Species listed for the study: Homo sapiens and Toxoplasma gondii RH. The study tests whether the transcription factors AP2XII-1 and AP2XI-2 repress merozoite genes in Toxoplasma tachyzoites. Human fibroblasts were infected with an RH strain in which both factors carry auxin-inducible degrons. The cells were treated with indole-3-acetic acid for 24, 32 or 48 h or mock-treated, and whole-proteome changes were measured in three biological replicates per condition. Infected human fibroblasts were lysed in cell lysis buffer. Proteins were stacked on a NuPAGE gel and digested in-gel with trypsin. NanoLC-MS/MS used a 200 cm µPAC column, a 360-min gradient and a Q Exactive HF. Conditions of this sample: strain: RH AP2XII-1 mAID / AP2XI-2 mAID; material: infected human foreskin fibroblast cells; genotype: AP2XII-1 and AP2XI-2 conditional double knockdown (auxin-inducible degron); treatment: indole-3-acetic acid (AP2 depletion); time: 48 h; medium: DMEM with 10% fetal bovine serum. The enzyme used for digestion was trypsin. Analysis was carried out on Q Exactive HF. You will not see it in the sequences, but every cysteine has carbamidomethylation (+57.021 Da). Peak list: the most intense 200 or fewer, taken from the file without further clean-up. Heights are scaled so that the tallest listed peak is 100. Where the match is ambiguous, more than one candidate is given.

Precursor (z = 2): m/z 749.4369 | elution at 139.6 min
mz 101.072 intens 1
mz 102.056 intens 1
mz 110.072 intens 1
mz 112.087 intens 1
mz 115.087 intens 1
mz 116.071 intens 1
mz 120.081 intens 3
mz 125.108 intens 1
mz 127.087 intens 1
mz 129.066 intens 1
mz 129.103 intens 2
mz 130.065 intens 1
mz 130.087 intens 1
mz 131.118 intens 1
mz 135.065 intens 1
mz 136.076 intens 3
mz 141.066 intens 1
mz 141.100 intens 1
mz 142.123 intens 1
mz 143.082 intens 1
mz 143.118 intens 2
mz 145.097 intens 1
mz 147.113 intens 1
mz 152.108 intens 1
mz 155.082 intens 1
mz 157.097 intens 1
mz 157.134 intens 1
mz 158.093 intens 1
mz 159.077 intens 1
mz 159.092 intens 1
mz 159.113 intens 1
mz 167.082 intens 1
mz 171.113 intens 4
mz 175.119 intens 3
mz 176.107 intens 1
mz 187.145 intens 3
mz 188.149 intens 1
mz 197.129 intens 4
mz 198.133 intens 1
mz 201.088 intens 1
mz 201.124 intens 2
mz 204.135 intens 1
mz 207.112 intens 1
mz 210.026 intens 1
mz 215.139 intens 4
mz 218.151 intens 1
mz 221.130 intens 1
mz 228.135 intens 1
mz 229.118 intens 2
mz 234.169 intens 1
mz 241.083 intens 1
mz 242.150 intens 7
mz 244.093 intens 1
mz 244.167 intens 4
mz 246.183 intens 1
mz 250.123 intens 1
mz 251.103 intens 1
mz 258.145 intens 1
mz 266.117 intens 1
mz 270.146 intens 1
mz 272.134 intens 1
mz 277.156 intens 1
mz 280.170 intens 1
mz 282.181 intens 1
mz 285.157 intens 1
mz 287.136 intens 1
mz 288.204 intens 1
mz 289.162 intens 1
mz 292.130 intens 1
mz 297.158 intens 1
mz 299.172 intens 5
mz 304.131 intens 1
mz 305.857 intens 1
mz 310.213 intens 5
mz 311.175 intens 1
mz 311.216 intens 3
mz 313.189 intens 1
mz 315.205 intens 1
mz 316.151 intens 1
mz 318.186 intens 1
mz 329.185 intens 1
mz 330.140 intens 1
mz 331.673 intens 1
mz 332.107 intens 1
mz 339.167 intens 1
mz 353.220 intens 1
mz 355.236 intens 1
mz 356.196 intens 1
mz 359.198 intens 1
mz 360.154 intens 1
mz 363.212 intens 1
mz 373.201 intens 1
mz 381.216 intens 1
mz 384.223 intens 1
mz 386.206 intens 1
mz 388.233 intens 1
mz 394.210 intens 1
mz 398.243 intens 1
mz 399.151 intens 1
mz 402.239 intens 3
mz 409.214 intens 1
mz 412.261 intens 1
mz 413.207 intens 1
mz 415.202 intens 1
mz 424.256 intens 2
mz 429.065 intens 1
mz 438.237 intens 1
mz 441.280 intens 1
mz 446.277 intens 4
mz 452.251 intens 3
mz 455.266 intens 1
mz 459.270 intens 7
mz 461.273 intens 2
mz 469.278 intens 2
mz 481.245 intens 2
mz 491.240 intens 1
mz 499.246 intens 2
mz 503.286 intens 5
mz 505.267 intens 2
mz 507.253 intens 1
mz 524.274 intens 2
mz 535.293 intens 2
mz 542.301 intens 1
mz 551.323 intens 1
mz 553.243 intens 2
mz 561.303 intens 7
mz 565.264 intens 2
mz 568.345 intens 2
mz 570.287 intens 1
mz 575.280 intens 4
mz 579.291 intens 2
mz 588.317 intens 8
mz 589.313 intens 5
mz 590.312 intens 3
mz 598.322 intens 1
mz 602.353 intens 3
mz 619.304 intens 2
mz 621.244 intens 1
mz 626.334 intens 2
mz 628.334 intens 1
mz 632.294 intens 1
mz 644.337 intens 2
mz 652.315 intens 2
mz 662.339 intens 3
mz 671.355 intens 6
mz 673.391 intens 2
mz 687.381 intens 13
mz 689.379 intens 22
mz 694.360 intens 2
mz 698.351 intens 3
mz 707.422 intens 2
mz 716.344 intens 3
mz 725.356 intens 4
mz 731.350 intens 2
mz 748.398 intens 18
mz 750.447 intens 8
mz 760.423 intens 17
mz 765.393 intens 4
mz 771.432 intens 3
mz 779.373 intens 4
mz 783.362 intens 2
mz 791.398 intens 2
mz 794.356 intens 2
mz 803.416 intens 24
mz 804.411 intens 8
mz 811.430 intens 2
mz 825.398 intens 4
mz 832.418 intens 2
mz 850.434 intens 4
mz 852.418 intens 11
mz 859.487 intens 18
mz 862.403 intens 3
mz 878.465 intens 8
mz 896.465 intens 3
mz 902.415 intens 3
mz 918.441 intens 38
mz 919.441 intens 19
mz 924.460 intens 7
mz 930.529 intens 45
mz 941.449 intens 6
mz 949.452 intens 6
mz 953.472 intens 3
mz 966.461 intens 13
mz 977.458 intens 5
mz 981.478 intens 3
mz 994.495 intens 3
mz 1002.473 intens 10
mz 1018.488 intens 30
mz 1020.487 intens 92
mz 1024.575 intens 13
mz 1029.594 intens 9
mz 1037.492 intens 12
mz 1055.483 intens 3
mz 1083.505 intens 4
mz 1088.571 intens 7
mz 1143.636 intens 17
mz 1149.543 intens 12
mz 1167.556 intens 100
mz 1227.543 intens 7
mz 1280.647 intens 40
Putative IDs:
  AVALNVAVSAVTSAPK (prob. 0.99)
Modifications: none | Molecular formula: C66H116N18O21 | Intensity explained: 16% | Backbone bonds with an ion: 14 of 15 | Protein's organism: Toxoplasma gondii | Neutral mass: 1496.859 Da | Order not shown by the fragments: A1-V2
Peak labels: y1-H2O 129.10, y1-NH3 130.09, a2 143.12, y1 147.11, b2 171.11, b3 242.15, y2 244.17, y3 315.21, b4 355.24, y4-H2O 384.22, y4 402.24, a5 441.28, b5-NH3 452.25, b5 469.28, y5 503.29, b6-NH3 551.32, b6 568.35, y6 602.35, y7 673.39, y8 760.42, y9 859.49, y10 930.53, y11 1029.59, y12 1143.64